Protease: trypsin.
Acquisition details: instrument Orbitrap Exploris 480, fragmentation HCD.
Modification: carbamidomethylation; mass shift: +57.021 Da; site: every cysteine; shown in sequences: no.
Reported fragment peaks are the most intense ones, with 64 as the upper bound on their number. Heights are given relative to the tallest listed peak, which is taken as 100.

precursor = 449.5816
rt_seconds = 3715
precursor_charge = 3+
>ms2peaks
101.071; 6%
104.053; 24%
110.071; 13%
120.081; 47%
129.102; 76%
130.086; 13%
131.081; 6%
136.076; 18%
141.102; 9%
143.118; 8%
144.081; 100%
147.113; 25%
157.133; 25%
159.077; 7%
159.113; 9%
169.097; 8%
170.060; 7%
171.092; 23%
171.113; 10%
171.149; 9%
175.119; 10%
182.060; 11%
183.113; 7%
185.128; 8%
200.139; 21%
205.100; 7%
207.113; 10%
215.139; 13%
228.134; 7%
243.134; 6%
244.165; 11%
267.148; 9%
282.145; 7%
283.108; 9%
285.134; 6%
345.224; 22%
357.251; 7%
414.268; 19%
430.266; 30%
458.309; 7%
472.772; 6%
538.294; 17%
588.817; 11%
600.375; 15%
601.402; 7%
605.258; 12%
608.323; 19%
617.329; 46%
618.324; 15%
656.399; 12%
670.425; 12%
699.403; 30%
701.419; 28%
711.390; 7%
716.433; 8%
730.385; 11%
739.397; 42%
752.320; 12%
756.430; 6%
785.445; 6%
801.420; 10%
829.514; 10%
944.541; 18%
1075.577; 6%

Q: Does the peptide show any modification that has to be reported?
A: No.

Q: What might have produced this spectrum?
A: IGTMDLDKLNVK - very strong

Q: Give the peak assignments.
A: 147.11 y1 +K; 601.40 y5; 716.43 y6 +D; 829.51 y7 +L; 944.54 y8 +D; 472.77 y8^2+; 1075.58 y9 +M; 538.29 y9^2+; 588.82 y10^2+ +T; 617.33 y11^2+ +G; 171.11 b2 +IG; 129.10 y1-18; 130.09 y1-17; 699.40 y6-17; 608.32 y11-18^2+; 143.12 a2; 244.17 a3; 104.05 immonium M

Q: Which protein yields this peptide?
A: DUF362 domain-containing protein (BILFYP9_01770, A0A6N2U3G5, Bacteroides intestinalis), residues 296 to 307 (other genes whose proteins hold it: 5).

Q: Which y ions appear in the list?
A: y1, y5, y6, y7, y8, y9, y10 and y11.